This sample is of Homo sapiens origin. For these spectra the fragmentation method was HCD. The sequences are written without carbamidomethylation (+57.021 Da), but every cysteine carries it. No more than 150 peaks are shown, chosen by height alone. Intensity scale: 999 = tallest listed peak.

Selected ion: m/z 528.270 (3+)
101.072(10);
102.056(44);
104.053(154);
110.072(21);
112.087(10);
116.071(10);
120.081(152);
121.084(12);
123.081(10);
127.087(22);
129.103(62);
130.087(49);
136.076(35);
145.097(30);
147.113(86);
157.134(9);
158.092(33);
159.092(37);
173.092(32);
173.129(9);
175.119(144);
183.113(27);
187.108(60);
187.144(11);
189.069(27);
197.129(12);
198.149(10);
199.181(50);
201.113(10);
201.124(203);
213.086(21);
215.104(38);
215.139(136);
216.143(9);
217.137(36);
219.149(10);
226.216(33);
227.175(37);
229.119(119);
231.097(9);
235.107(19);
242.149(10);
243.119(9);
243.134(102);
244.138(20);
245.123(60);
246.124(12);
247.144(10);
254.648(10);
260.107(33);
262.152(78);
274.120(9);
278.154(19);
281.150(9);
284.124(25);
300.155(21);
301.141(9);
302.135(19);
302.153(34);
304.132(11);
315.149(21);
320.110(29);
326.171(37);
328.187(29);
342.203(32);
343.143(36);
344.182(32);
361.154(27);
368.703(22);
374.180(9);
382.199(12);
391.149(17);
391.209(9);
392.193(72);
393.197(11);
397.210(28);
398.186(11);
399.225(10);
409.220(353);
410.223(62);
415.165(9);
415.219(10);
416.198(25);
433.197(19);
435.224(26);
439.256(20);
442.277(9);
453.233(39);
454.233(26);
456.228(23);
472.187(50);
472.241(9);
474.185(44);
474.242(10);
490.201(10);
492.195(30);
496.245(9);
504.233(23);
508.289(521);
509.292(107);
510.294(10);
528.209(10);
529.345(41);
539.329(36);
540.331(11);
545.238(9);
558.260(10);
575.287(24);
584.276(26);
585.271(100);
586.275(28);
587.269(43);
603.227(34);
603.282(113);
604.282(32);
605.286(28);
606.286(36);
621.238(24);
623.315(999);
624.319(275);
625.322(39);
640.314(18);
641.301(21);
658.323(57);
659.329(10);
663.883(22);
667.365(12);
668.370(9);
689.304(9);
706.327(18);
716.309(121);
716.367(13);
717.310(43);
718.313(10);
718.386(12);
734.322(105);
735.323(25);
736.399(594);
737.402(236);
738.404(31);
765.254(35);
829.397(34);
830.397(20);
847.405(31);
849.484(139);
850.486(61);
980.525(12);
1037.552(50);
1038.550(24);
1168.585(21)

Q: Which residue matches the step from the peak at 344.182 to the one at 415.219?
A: They sit 71.037 apart, and that matches alanine (A) (residue mass 71.037).

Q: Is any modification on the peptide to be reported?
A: No.

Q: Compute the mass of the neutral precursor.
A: From (m/z − 1.00728) × 3 we get 1581.788 Da.

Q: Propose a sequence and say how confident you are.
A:
1. LETAMGMIIDVFSR (99%)

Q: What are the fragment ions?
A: 102.056 [immonium E], 104.053 [immonium M], 112.087 [immonium R-NH3], 120.081 [immonium F], 121.084 [immonium F isotope], 145.097 [int TA-CO], 158.092 [y1-NH3], 173.092 [int TA], 175.119 [y1], 187.108 [int DV-CO], 189.069 [int MG], 199.181 [int II-CO], 201.124 [int ID-CO], 213.086 [int ET-H2O], 215.104 [int DV], 215.139 [a2], 216.143 [a2 isotope], 219.149 [int VF-CO], 227.175 [int II], 229.119 [int ID], 231.097 [int ET], 235.107 [int FS], 243.134 [b2], 244.138 [b2 isotope], 245.123 [y2-NH3], 246.124 [y2-NH3 isotope], 247.144 [int VF], 254.648 [y4^2], 260.107 [int AMG], 262.152 [y2], 284.124 [int ETA-H2O], 302.135 [int ETA], 302.153 [int GMI], 304.132 [int TAM], 320.110 [int MGM], 326.171 [b3-H2O], 328.187 [int IDV], 342.203 [int IID], 344.182 [b3], 361.154 [int TAMG], 368.703 [y6^2], 391.149 [int AMGM], 391.209 [y3-H2O], 392.193 [y3-NH3], 393.197 [y3-NH3 isotope], 397.210 [b4-H2O], 409.220 [y3], 410.223 [y3 isotope], 415.219 [b4], 433.197 [int MGMI], 508.289 [y4], 509.292 [y4 isotope], 510.294 [y4 2nd isotope], 575.287 [a6], 585.271 [b6-H2O], 586.275 [b6-H2O isotope], 603.282 [b6], 604.282 [b6 isotope], 606.286 [y5-NH3], 623.315 [y5], 624.319 [y5 isotope], 625.322 [y5 2nd isotope], 706.327 [a7], 716.309 [b7-H2O], 717.310 [b7-H2O isotope], 718.313 [b7-H2O 2nd isotope], 718.386 [y6-H2O], 734.322 [b7], 735.323 [b7 isotope], 736.399 [y6], 737.402 [y6 isotope], 738.404 [y6 2nd isotope], 829.397 [b8-H2O], 830.397 [b8-H2O isotope], 847.405 [b8], 849.484 [y7], 850.486 [y7 isotope], 980.525 [y8], 1037.552 [y9], 1038.550 [y9 isotope], 1168.585 [y10]

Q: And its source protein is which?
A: Protein S100-P (S100P, P25815), residues 4 to 17.

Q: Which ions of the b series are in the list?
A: b2, b3, b4, b6, b7 and b8.

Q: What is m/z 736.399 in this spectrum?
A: At m/z 736.399 the ion is y6, which denotes the last 6 residues (IDVFSR), charge 1+.

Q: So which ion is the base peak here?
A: The annotation at m/z 623.315 is y5, which stands for the last 5 residues (DVFSR), charge 1+.